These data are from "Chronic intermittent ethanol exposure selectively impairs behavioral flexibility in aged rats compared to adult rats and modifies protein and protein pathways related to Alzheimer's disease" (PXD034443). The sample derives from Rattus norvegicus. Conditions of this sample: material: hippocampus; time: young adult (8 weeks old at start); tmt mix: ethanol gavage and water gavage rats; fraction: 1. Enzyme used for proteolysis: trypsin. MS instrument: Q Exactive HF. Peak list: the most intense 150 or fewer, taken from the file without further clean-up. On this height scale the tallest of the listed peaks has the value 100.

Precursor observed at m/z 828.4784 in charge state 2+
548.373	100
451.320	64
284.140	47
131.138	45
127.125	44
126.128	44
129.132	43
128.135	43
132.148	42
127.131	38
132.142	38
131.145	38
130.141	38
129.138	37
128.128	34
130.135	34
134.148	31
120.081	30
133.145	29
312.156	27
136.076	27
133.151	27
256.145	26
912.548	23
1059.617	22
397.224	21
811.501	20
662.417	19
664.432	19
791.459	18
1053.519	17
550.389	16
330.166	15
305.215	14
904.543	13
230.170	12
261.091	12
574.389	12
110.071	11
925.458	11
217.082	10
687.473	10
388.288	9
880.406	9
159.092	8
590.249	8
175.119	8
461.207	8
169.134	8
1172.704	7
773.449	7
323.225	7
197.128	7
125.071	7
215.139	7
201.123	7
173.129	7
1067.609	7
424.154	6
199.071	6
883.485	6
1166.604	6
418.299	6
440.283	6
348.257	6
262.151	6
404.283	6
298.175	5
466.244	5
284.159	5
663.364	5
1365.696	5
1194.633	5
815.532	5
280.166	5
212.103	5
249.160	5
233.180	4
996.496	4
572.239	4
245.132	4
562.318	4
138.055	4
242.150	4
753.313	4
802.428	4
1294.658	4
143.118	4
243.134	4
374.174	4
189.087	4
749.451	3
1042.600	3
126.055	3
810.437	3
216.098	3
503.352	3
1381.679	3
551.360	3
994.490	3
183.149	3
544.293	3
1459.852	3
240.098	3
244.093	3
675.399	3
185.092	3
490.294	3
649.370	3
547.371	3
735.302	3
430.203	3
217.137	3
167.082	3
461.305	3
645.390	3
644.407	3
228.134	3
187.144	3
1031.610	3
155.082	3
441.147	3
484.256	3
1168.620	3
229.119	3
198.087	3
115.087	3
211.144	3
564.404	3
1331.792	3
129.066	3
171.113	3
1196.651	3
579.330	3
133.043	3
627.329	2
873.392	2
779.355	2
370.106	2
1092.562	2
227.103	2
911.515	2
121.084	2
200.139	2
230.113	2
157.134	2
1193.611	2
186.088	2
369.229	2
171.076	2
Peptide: SLPWLFTFNVK(+304.21) 99%
PTMs: a TMTpro tag on K11
Monoisotopic mass: 1654.9408 Da
Error: +0.9 ppm
Explained intensity: 54%
Protein's organism: Rattus norvegicus
Order not fixed by the main ion series: S1-L2
Annotated peaks: 120.081 immonium F | 121.084 immonium F isotope | 126.128 tag reporter | 127.125 tag reporter | 127.131 tag reporter | 128.128 tag reporter | 128.135 tag reporter | 129.132 tag reporter | 129.138 tag reporter | 130.135 tag reporter | 130.141 tag reporter | 131.138 tag reporter | 131.145 tag reporter | 132.142 tag reporter | 132.148 tag reporter | 133.145 tag reporter | 133.151 tag reporter | 134.148 tag reporter | 159.092 immonium W | 173.129 a2 | 201.123 b2 | 280.166 b3-H2O | 298.175 b3 | 305.215 tag ion | 397.224 LPW internal | 451.320 y1 | 466.244 b4-H2O | 484.256 b4 | 544.293 PWLF internal | 550.389 y2 | 579.330 b5-H2O | 664.432 y3 | 811.501 y4 | 912.548 y5 | 1042.600 y6-NH3 | 1059.617 y6 | 1172.704 y7